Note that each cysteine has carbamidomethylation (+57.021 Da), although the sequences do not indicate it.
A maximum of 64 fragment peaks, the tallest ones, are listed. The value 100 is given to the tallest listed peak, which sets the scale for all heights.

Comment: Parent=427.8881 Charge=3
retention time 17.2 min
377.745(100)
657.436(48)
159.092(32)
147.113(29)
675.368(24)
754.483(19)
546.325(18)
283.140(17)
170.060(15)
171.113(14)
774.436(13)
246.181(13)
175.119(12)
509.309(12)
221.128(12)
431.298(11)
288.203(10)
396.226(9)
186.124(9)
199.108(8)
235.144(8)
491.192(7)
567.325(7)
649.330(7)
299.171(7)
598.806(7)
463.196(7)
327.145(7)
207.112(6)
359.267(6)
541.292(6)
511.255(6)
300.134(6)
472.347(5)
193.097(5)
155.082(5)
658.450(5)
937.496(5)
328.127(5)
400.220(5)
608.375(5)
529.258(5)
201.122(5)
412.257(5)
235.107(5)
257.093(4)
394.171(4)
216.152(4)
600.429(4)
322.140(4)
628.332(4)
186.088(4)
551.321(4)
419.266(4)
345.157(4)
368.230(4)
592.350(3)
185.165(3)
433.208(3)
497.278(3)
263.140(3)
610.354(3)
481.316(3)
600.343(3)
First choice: WSAYVEDGKVK (confidence 99%)
Modified residues: none
Monoisotopic mass: 1280.6401 Da
Backbone bonds with an ion: 7 of 10
Residues the ladder does not order: W1-A3, G8-K9
Annotation: 159.09 [immonium W], 147.11 [y1], 675.37 [y6], 546.33 [y5], 774.44 [y7], 246.18 [y2], 431.30 [y4], 327.15 [b3-H2O], 937.50 [y8], 400.22 [int DGKV], 216.15 [y4^2+], 322.14 [int SAY], 345.16 [b3]

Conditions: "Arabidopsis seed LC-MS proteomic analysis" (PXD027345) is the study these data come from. Derived from Arabidopsis thaliana. Freeze-dried seeds extracted in Tris/sucrose/KCl/MgCl2 buffer with cycloheximide and chloramphenicol; chloroform/methanol precipitation; tryptic digest; Oasis HLB SPE cleanup; nanoAcquity 2-D UPLC coupled to Q Exactive HF. Sample conditions: strain: Columbia-0; material: germinating seeds; genotype: wild type; extract: total protein, chloroform/methanol precipitation, tryptic digest. Digestion was done with trypsin. Run on Q Exactive HF, fragmented with HCD.